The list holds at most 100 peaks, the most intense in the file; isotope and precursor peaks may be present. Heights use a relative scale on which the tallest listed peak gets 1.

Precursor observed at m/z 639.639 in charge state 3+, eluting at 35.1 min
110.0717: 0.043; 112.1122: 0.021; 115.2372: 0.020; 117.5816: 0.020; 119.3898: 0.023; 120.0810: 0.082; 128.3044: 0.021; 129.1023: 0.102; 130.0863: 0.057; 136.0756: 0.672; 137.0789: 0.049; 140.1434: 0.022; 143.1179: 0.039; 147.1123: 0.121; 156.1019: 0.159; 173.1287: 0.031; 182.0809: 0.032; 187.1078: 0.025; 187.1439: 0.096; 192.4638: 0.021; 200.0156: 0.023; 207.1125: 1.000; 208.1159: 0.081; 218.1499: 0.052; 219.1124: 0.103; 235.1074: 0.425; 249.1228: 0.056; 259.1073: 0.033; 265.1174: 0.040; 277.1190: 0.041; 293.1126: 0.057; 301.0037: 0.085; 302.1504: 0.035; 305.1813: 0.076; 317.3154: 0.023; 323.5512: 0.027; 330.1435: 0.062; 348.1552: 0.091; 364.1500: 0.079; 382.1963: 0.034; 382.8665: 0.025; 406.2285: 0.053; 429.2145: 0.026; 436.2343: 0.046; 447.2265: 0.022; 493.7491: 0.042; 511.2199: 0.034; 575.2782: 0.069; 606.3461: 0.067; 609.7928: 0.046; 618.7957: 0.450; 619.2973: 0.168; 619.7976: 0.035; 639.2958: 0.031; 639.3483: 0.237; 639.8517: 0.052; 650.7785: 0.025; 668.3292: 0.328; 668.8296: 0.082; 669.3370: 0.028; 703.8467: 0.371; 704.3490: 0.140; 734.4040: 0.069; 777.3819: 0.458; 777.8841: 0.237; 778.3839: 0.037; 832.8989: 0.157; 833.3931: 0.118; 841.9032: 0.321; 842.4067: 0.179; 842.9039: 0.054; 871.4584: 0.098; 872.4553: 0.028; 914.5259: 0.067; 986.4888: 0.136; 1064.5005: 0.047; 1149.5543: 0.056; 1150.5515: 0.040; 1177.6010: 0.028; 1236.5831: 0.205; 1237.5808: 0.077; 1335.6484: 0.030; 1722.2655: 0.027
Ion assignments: 147.1123: y(1), 218.1499: y(2), 305.1813: y(3), 406.2285: y(4), 606.3461: y(5), 734.4040: y(6), 871.4584: y(7), 436.2343: y(7)(2+), 986.4888: y(8), 493.7491: y(8)(2+), 703.8467: y(12)(2+), 777.3819: y(13)(2+), 841.9032: y(14)(2+), 235.1074: b(2), 364.1500: b(3), 511.2199: b(4), 129.1023: y(1)-H2O, 130.0863: y(1)-NH3, 832.8989: y(14)-H2O(2+), 207.1125: a(2), 187.1078: internal SV, 249.1228: internal EF-CO, 259.1073: internal EF-H2O, 265.1174: internal YE-CO, 277.1190: internal EF, 293.1126: internal YE, 110.0717: imm(H), 120.0810: imm(F), 136.0756: imm(Y), 137.0789: imm(Y) isotope, 208.1159: a(2) isotope, 704.3490: y(12)(2+) isotope, 777.8841: y(13)(2+) isotope, 778.3839: y(13)(2+) 2nd isotope, 833.3931: y(14)-H2O(2+) isotope, 842.4067: y(14)(2+) isotope, 842.9039: y(14)(2+) 2nd isotope, 872.4553: y(7) isotope
Top candidate: AYEFSVSFDHQK[+72.0211]TSAK
P(correct): 0.90
Modifications: lactylation on K12
Chemical formula: C86H125N21O29
Calculated monoisotopic mass: 1915.8952 Da
Explained intensity: 64%
Protein match: Vitellogenin-1-like (LOC113214411, A0A9C6XBK8)
Position in protein: 385-400

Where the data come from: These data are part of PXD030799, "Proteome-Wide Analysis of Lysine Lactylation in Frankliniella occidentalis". Species of origin: Frankliniella sp. BIOUG14947-G11. The sample: material: whole insect; extract: anti-lactyllysine immunoaffinity enrichment. Digestion protease: trypsin. The instrument in this experiment was Q Exactive HF; ions were fragmented by HCD.